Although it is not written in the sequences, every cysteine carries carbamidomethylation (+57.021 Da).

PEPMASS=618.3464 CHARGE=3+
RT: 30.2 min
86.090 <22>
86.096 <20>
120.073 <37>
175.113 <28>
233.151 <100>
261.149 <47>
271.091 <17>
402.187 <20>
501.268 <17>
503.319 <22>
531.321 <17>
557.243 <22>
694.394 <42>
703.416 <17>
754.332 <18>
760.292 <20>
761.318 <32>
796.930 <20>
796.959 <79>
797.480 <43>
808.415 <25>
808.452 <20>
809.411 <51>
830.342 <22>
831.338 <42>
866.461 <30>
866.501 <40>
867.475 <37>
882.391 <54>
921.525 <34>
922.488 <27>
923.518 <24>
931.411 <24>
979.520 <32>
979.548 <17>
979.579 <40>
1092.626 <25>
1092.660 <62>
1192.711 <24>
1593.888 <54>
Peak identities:
y4+	503.319
y6+ +EA	703.416
y7+ +Y	866.461
y8+ +I	979.548
y9+ +L	1092.626
y15++	796.959
immonium L/I	86.096
Proposed peptides: {"FLSGSGLVLIYEALSKR": 0.90}
Molecular formula: C86H141N21O24
Calculated monoisotopic mass: 1852.0458 Da
Error: -15.3 ppm
Protein match: Glucokinase (glk, O25731)
Organism: Helicobacter pylori

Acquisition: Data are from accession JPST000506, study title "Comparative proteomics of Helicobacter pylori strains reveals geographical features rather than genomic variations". Experimental condition: organism: Helicobacter pylori. Proteins were digested with trypsin.